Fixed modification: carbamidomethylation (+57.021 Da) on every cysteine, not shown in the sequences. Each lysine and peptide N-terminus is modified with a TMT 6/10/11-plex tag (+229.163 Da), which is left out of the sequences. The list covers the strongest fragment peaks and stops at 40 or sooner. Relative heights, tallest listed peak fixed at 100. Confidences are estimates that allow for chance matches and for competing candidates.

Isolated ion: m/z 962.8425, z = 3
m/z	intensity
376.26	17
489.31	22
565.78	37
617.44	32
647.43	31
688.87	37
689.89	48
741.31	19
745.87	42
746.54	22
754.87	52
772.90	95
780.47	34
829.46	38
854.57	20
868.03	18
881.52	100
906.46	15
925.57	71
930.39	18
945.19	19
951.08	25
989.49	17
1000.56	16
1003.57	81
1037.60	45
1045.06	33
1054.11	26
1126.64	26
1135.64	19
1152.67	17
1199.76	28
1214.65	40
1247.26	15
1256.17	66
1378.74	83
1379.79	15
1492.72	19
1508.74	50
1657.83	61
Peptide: FINHIFEYTNPEDGVTYQIK (prob. 0.99)
Molecular formula: C129[13C]8H202N28[15N]2O38 | Precursor mass error: +1.8 ppm | Share of listed intensity explained: 69% | Cleavages seen: 13 of 19 | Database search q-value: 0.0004 | Source protein: Peroxisomal coenzyme A diphosphatase NUDT7 (NUDT7, P0C024) | Precursor neutral mass: 2885.506 Da
Fragment matches: 376.26 (y1); 489.31 (y2); 565.78 (b7^2+); 617.44 (y3); 647.43 (b8^2+); 689.89 (y10^2+); 741.31 (b4); 745.87 (b10-H2O^2+); 754.87 (b10^2+); 780.47 (y4); 854.57 (b5); 868.03 (b12^2+); 881.52 (y5); 925.57 (b13^2+); 945.19 (b14-H2O^2+); 1003.57 (b15^2+); 1037.60 (y7); 1045.06 (b16-H2O^2+); 1054.11 (b16^2+); 1126.64 (b17-H2O^2+); 1135.64 (b17^2+ or y8-NH3); 1152.67 (y8); 1199.76 (b18^2+); 1247.26 (b19-H2O^2+ or y19-NH3^2+); 1378.74 (y10); 1379.79 (y10 M+1); 1492.72 (y11); 1508.74 (b10)

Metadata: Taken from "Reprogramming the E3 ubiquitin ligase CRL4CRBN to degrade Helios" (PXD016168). The material is from Homo sapiens. Sample details: run type: fraction series; strain: Jurkat; material: cells; health: T-cell acute lymphoblastic leukemia cell line; time: 4 hours; tmt channels: vehicle (DMSO) x3, ALV1 1 µM, ALV2 1 µM; fraction: 2. Digestion protease: trypsin. Acquisition details: instrument Orbitrap Fusion Lumos, fragmentation CID. Fragments were measured at unit resolution, so match them within 0.5 m/z.